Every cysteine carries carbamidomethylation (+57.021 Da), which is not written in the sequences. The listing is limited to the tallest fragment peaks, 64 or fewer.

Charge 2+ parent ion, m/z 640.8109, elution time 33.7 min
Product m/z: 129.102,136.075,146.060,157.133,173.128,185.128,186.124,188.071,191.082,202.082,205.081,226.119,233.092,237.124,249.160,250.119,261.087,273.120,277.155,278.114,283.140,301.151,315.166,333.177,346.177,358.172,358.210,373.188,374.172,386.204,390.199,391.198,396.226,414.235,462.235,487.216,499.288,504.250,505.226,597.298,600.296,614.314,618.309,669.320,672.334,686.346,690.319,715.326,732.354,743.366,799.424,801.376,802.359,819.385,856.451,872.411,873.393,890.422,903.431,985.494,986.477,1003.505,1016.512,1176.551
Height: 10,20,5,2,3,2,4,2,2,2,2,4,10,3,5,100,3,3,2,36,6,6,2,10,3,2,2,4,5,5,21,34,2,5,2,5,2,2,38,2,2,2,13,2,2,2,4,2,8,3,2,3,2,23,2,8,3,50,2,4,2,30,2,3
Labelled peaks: immonium Y = 136.075, int IA-CO = 157.133, int IA = 185.128, int GK = 186.124, int SN = 202.082, y2 = 205.081, int YI-CO = 249.160, a2 = 250.119, b2-NH3 = 261.087, int ASN = 273.120, int YI = 277.155, b2 = 278.114, int N[Deamidated]GK = 301.151, y3-H2O = 315.166, y3 = 333.177, int N[Deamidated]GKG = 358.172, b3-H2O = 373.188, b3-NH3 = 374.172, int IASN = 386.204, y4 = 390.199, b3 = 391.198, int LN[Deamidated]GK = 414.235, b4 = 462.235, y5-H2O = 487.216, y5 = 505.226, y6-H2O = 600.296, y6 = 618.309, y7-NH3 = 715.326, y7 = 732.354, y8-H2O = 801.376, y8-NH3 = 802.359, y8 = 819.385, y9-H2O = 872.411, y9 = 890.422, y10-H2O = 985.494, y10-NH3 = 986.477, y10 = 1003.505
Match: NYIASNLN[Deamidated]GKGE (almost certain)
Theoretical neutral mass: 1279.6044 Da
Mass error: +2.2 ppm
Explained intensity: 84%
Bond coverage: 9 of 11

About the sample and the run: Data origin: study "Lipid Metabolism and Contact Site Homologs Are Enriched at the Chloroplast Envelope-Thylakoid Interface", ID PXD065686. The sample material stems from Lathyrus oleraceus. Conditions of this sample: material: chloroplast membrane fraction; extract: sucrose gradient membrane fraction, in-gel tryptic digest. Digested with trypsin. Data were collected on Orbitrap Eclipse.